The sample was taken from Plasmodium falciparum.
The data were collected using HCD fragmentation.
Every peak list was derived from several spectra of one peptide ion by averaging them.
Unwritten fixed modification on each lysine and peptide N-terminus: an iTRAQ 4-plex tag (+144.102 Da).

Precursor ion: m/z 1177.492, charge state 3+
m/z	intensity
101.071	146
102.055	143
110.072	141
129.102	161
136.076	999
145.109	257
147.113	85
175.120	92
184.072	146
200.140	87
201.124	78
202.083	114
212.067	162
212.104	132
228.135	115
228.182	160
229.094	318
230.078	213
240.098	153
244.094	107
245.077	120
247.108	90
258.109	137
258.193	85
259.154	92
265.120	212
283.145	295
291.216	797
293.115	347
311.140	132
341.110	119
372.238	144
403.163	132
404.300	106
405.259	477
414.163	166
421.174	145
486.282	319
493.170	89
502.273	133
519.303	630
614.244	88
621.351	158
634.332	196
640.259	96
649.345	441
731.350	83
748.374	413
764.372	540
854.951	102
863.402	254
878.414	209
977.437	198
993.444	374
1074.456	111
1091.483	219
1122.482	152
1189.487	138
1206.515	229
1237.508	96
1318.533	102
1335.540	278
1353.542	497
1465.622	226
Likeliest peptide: INNYDNDEDDLFYEQYEDNNDNDNNK (99%)
Modifications: only the fixed ones; Monoisotopic mass: 3529.4546 Da; Matched intensity: 77%; Source protein: Eukaryotic translation initiation factor 2-alpha kinase PK4 (PK4, C6KTB8); Location: 956-981; Protein's organism: Plasmodium falciparum
What each peak is: 291.216: y1; 405.259: y2; 519.303: y3; 634.332: y4; 748.374: y5; 863.402: y6; 977.437: y7; 1091.483: y8; 1206.515: y9; 258.193: b1; 372.238: b2; 486.282: b3; 649.345: b4; 764.372: b5; 878.414: b6; 993.444: b7; 1122.482: b8; 1237.508: b9; 1465.622: b11; 502.273: y3-17; 731.350: y5-17; 1074.456: y8-17; 1189.487: y9-17; 1318.533: y10-17; 621.351: a4; 202.083: internal DN-28; 229.094: internal NN; 230.078: internal DN; 240.098: internal EQ-18; 245.077: internal DE; 258.109: internal EQ; 265.120: internal YE-28; 283.145: internal FY-28; 293.115: internal YE; 311.140: internal FY; 403.163: internal YEQ-18; 421.174: internal YEQ; 101.071: imm. Q; 102.055: imm. E; 136.076: imm. Y; 145.109: cleaved tag